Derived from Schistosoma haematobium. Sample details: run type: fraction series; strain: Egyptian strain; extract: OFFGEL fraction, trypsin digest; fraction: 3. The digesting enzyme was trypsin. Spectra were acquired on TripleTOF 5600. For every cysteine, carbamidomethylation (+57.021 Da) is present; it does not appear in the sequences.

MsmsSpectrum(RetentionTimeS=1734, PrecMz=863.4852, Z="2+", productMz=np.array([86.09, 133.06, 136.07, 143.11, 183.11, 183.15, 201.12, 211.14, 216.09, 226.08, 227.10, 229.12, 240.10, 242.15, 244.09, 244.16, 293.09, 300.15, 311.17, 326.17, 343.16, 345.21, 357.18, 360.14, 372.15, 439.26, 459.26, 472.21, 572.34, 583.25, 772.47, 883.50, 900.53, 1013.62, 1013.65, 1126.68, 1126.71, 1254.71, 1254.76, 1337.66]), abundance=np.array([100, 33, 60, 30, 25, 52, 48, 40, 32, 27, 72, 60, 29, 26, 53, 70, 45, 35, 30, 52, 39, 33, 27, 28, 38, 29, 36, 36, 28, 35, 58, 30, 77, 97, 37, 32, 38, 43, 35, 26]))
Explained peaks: {"244.16": "y2", "345.21": "y3", "459.26": "y4", "572.34": "y5", "900.53": "y8", "1013.62": "y9", "1126.68": "y10", "1254.76": "y11", "229.12": "b2", "343.16": "b3", "472.21": "b4", "883.50": "y8-NH3", "201.12": "a2", "242.15": "internal-QI", "244.09": "internal-NE", "86.09": "imm(L/I)"}
Shortlist:
1) LDNEQIIQSLLNTPK [high]
Formula: C75H128N20O26 | Theoretical neutral mass: 1724.9309 Da | Precursor mass error: +14.5 ppm | Share of listed intensity explained: 47% | Backbone bonds with an ion: 10 of 14 | Neutral mass: 1724.956 Da